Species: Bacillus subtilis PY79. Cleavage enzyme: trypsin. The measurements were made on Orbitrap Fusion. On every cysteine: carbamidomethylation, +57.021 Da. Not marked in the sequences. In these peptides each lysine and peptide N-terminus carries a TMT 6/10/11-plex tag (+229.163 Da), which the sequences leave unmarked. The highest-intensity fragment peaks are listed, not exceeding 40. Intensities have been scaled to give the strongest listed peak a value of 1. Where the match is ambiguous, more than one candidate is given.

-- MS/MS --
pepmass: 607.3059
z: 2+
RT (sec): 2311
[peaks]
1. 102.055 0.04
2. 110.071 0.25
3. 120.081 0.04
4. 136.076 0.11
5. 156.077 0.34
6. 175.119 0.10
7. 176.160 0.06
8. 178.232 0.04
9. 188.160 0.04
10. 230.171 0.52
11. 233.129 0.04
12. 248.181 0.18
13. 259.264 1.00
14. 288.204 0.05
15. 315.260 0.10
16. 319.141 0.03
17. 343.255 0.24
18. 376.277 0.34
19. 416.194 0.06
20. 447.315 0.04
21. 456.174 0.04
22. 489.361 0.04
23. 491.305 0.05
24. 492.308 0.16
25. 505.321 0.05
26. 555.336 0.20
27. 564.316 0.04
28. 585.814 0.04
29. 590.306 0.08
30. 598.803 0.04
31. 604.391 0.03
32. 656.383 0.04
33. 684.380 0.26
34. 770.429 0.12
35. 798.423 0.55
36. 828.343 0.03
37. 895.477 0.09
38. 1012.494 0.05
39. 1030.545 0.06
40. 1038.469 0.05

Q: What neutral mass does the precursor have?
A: The value is 1212.597 Da, the product of (m/z − 1.00728) and 2.

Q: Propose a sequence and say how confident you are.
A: {"LPDENPYH": 0.99}

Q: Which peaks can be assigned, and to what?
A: 102.055 [imm(E)] | 110.071 [imm(H)] | 136.076 [imm(Y)] | 156.077 [y1] | 230.171 [whole tag] | 315.260 [a1] | 319.141 [y2] | 343.255 [b1] | 416.194 [y3] | 456.174 [int PDEN] | 555.336 [b3] | 656.383 [a4] | 684.380 [b4] | 770.429 [a5] | 798.423 [b5] | 895.477 [b6]

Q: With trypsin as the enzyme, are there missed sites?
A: There are none.

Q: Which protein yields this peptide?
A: Putative ribonuclease-like protein YfkH (yfkH, O34437), residues 268 to 275.

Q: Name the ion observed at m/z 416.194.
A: The peak at m/z 416.194 is the ion y3, which here means the last 3 residues (PYH), charge 1+.

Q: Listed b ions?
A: b1, b3, b4, b5 and b6.